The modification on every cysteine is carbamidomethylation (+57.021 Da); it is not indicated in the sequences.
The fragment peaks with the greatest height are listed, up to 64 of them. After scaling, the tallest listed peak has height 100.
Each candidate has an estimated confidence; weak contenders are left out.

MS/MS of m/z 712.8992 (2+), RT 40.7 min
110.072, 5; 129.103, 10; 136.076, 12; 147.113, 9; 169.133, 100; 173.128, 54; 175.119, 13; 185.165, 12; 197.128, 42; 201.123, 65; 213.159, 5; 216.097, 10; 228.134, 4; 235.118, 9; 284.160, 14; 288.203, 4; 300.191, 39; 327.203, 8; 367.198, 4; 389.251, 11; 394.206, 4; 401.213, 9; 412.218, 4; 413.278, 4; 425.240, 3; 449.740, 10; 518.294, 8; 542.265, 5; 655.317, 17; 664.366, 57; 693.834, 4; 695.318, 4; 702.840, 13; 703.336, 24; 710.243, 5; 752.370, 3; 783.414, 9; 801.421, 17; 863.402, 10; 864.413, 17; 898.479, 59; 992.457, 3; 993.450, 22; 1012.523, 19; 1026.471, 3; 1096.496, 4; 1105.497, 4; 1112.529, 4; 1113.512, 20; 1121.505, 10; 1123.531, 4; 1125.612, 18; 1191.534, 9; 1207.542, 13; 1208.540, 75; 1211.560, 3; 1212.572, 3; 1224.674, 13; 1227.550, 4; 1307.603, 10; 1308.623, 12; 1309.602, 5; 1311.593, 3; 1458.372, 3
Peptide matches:
1. TVVLNPHPSLGYK (very high)
PTMs: none | Theoretical neutral mass: 1423.7823 Da | Intensity explained: 46% | From protein: Chromogranin-A (CHGA, P10645) | Residues: 251-263 | Neutral mass: 1423.784 Da
Matched peaks:
110.072, 5 [immonium H]; 129.103, 10 [y1-18]; 136.076, 12 [immonium Y]; 147.113, 9 [y1]; 169.133, 100 [none]; 173.128, 54 [a2]; 175.119, 13 [none]; 185.165, 12 [int VL-28]; 197.128, 42 [none]; 201.123, 65 [b2]; 213.159, 5 [int VL]; 216.097, 10 [none]; 228.134, 4 [int LN]; 235.118, 9 [int PH]; 284.160, 14 [none]; 288.203, 4 [none]; 300.191, 39 [b3]; 327.203, 8 [int VLN]; 367.198, 4 [y3]; 389.251, 11 [none]; 394.206, 4 [none]; 401.213, 9 [y7(2+)]; 412.218, 4 [none]; 413.278, 4 [b4]; 425.240, 3 [none]; 449.740, 10 [y8(2+)]; 518.294, 8 [none]; 542.265, 5 [none]; 655.317, 17 [none]; 664.366, 57 [y6]; 693.834, 4 [none]; 695.318, 4 [none]; 702.840, 13 [none]; 703.336, 24 [none]; 710.243, 5 [none]; 752.370, 3 [none]; 783.414, 9 [y7-18]; 801.421, 17 [y7]; 863.402, 10 [none]; 864.413, 17 [none]; 898.479, 59 [y8]; 992.457, 3 [none]; 993.450, 22 [none]; 1012.523, 19 [y9]; 1026.471, 3 [none]; 1096.496, 4 [none]; 1105.497, 4 [none]; 1112.529, 4 [none]; 1113.512, 20 [none]; 1121.505, 10 [none]; 1123.531, 4 [none]; 1125.612, 18 [y10]; 1191.534, 9 [none]; 1207.542, 13 [none]; 1208.540, 75 [none]; 1211.560, 3 [none]; 1212.572, 3 [none]; 1224.674, 13 [y11]; 1227.550, 4 [none]; 1307.603, 10 [none]; 1308.623, 12 [none]; 1309.602, 5 [none]; 1311.593, 3 [none]; 1458.372, 3 [none]

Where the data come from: Organism(s): Homo sapiens. Fragmentation by HCD.